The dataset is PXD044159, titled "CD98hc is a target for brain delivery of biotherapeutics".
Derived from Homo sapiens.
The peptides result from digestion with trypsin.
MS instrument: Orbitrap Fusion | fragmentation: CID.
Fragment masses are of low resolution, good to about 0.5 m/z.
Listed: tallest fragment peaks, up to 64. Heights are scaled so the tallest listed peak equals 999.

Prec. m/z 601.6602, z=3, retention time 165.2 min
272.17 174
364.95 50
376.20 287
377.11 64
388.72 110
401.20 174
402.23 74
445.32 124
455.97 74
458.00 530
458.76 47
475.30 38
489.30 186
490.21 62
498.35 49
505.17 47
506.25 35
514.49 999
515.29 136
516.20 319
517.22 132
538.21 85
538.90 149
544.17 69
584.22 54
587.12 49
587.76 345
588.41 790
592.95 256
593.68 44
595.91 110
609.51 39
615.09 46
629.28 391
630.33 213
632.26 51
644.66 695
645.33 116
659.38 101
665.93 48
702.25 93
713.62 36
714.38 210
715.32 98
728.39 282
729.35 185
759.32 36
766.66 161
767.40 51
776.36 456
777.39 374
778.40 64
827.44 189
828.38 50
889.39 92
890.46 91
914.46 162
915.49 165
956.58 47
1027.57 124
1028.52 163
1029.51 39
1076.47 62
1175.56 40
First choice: [+229.1629]-VGDQVWLFIDEPR (0.99)
PTMs: a TMT 6/10/11-plex tag on the N-terminus | Theoretical neutral mass: 1801.9566 Da | Mass error: +1.2 ppm | Matched intensity: 53% | Backbone bonds with an ion: 6 of 12 | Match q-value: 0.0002 | Species: Homo sapiens | Observed mass: 1801.959 Da | Order not shown by the fragments: V1-V5, F8-I9, P12-R13
Ions assigned: y2 = 272.17, y3 = 401.20, y4 = 516.20, y6 = 776.36, y6²⁺ = 388.72, y7 = 889.39, y7²⁺ = 445.32, y8²⁺ = 538.21, b5 = 728.39, b6 = 914.46, b6²⁺ = 458.00, b7 = 1027.57, b7²⁺ = 514.49, b9²⁺ = 644.66, b10²⁺ = 702.25, b11²⁺ = 766.66, y6-NH3 = 759.32, y9²⁺ or b8²⁺ = 587.76, y5 or b4 = 629.28, precursor-H2O³⁺ = 595.91, y4+i = 517.22